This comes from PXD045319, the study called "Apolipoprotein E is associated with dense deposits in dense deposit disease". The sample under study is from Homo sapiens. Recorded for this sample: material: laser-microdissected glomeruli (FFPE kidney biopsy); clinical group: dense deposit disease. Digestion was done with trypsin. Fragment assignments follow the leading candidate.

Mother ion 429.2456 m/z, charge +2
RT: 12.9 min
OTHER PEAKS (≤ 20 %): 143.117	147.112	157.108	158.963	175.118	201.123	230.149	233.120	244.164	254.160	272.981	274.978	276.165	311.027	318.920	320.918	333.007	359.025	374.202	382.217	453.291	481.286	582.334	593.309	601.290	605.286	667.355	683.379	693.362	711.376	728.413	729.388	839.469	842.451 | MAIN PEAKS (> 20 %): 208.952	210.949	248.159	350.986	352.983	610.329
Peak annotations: y1 = 147.112, y2 = 248.159, b2 = 254.160, b3 = 382.217, b4 = 481.286, b5 = 610.329, b6 = 711.376, y2-H2O = 230.149, b6-H2O = 693.362, a4 = 453.291, a5 = 582.334, a6 = 683.379
Proposed peptide: RPQVETK, firm, 99%
Mods: none
Monoisotopic mass: 856.4767 Da
Error: -0.0 ppm
Matched intensity: 37%
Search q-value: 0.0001
Residues whose order the peaks leave open: R1-P2